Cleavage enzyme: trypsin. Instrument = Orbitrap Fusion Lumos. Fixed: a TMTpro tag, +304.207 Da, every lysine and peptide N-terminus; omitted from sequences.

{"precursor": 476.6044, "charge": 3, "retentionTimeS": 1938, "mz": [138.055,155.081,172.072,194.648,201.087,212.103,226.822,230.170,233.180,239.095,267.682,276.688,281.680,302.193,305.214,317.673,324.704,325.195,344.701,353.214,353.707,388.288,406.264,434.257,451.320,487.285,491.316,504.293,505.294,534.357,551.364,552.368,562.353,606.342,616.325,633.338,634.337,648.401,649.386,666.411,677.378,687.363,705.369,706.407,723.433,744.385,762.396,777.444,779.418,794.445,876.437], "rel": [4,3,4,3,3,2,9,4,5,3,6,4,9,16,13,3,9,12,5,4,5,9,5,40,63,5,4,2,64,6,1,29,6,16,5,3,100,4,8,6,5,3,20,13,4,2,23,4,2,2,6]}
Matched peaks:
172.072: int GN
201.087: int AE
267.682: y2-H2O^2
276.688: y2^2
305.214: whole tag
324.704: y3-H2O^2
325.195: y3-NH3^2
353.214: y4-H2O^2
353.707: y4-NH3^2
406.264: a1
434.257: b1
451.320: y1
487.285: b2-H2O
505.294: b2
534.357: y2-H2O
552.368: y2
606.342: a3
616.325: b3-H2O
634.337: b3
648.401: y3-H2O
649.386: y3-NH3
666.411: y3
677.378: a4
687.363: b4-H2O
705.369: b4
706.407: y4-NH3
723.433: y4
744.385: b5-H2O
762.396: b5
777.444: y5-NH3
876.437: b6
Sequence: EAEAGNTK
Assignment confidence: 0.99
Other contenders: none in contention
Formula: C48[13C]14H104N12[15N]4O21; Error: +0.0 ppm; Precursor neutral mass: 1426.791 Da; Residues whose order the peaks leave open: none